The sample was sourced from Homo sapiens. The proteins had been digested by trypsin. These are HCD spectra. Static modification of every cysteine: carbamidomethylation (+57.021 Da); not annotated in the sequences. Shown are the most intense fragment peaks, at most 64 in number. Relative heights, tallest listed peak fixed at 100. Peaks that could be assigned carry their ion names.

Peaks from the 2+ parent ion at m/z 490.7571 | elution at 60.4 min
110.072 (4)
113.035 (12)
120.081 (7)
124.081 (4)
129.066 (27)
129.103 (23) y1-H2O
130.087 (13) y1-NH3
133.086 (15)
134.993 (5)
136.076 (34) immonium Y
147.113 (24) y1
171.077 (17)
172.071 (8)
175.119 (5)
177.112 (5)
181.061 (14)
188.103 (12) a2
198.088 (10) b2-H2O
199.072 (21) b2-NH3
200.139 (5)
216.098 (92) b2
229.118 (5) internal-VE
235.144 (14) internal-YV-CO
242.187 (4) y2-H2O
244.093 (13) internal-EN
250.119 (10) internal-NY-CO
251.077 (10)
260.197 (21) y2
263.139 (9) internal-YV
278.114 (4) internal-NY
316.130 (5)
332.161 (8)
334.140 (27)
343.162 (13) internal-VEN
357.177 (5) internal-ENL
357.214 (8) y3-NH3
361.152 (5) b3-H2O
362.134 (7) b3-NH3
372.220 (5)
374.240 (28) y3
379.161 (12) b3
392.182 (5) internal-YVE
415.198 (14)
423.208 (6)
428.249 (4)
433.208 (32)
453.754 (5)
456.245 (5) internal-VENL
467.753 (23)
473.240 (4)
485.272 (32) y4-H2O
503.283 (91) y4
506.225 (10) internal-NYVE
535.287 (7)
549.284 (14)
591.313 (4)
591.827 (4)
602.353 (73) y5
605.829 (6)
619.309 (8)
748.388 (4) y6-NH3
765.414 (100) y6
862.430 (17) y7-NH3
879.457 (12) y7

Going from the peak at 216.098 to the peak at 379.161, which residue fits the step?
It works out to 163.063, which fits tyrosine (Y) (residue mass 163.063).

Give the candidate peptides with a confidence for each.
TNYVENLK [secure, 99%]

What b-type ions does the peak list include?
b2 and b3.

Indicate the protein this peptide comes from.
Outer dynein arm-docking complex subunit 4 (ODAD4, Q96NG3), residues 497 to 504.